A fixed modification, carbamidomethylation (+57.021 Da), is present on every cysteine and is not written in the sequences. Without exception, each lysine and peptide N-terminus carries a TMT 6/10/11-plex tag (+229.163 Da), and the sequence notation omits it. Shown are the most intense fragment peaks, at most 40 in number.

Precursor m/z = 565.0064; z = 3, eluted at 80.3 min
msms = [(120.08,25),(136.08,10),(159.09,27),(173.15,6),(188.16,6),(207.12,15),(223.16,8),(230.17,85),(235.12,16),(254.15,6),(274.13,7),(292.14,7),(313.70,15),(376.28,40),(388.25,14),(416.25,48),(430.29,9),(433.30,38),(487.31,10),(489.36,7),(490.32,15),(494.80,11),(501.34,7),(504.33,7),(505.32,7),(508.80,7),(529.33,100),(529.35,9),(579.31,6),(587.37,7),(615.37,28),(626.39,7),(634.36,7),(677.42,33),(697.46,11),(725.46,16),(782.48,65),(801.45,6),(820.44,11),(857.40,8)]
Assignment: WLPVGPHIMGK (0.99)
Formula: C75[13C]8H131N17[15N]2O16S | Calculated monoisotopic mass: 1691.9951 Da | Bond coverage: 8 of 10 | From protein: Thiol S-methyltransferase TMT1B (Tmt1b, Q9DD20) | Protein positions: 231-241 | Species: Mus musculus | Observed mass: 1691.997 Da | Residues whose order the peaks leave open: P6-H7, I8-M9
Fragment matches:
  376.28 y1
  433.30 y2
  677.42 y4
  416.25 b1
  529.33 b2
  626.39 b3
  725.46 b4
  782.48 b5
  508.80 b7²⁺
  388.25 a1
  501.34 a2
  697.46 a4
  207.12 int(PH-CO)
  235.12 int(PH)
  254.15 int(PVG)
  292.14 int(GPH)
  159.09 Imm-W
  230.17 cleaved tag

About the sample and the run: The material is from Mus musculus. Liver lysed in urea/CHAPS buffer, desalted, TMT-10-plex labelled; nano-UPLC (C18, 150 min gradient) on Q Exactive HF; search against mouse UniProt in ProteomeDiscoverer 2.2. Digested with trypsin. Measured on Q Exactive HF.